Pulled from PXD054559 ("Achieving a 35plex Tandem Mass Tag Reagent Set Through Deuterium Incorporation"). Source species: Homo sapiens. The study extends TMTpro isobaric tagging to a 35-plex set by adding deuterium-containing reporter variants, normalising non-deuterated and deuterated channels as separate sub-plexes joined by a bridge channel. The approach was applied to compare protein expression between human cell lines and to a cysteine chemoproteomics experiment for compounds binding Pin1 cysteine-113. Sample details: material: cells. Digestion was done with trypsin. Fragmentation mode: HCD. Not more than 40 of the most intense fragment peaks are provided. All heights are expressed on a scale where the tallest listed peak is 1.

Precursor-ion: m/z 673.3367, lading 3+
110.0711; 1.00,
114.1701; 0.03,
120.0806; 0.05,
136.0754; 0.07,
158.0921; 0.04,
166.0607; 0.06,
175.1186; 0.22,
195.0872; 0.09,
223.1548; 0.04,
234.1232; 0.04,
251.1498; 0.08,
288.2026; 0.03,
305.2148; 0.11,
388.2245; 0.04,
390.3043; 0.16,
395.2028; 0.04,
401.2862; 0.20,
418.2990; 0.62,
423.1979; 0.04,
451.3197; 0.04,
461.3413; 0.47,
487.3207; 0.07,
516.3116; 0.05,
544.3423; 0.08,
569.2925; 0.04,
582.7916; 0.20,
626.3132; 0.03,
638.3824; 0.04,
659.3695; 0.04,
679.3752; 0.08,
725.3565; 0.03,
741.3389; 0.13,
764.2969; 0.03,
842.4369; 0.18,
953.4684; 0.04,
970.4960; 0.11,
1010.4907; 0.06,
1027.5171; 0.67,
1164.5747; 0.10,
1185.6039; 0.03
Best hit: (tmtpro)-IC(triox)GDIHGQYYDLLR
Estimated probability: 0.90
Modifications: a TMTpro tag on the N-terminus and trioxidation on C2
Monoisotopic mass: 2016.9900 Da
Error: -0.8 ppm
Explained intensity: 81%
Backbone bonds with an ion: 13 of 13
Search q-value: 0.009
Order not fixed by the main ion series: none
Peak labels:
110.0711; 1.00 <imm(H)>,
114.1701; 0.03 <unknown>,
120.0806; 0.05 <unknown>,
136.0754; 0.07 <imm(Y)>,
158.0921; 0.04 <y1-NH3>,
166.0607; 0.06 <unknown>,
175.1186; 0.22 <y1>,
195.0872; 0.09 <internal HG>,
223.1548; 0.04 <internal IH-CO>,
234.1232; 0.04 <unknown>,
251.1498; 0.08 <internal IH>,
288.2026; 0.03 <y2>,
305.2148; 0.11 <cleaved tag>,
388.2245; 0.04 <unknown>,
390.3043; 0.16 <a1>,
395.2028; 0.04 <unknown>,
401.2862; 0.20 <y3>,
418.2990; 0.62 <b1>,
423.1979; 0.04 <internal GDIH>,
451.3197; 0.04 <unknown>,
461.3413; 0.47 <unknown>,
487.3207; 0.07 <unknown>,
516.3116; 0.05 <y4>,
544.3423; 0.08 <unknown>,
569.2925; 0.04 <b2>,
582.7916; 0.20 <y9++>,
626.3132; 0.03 <b3>,
638.3824; 0.04 <unknown>,
659.3695; 0.04 <unknown>,
679.3752; 0.08 <y5>,
725.3565; 0.03 <y12++>,
741.3389; 0.13 <b4>,
764.2969; 0.03 <unknown>,
842.4369; 0.18 <y6>,
953.4684; 0.04 <y7-NH3>,
970.4960; 0.11 <y7>,
1010.4907; 0.06 <y8-NH3>,
1027.5171; 0.67 <y8>,
1164.5747; 0.10 <y9>,
1185.6039; 0.03 <unknown>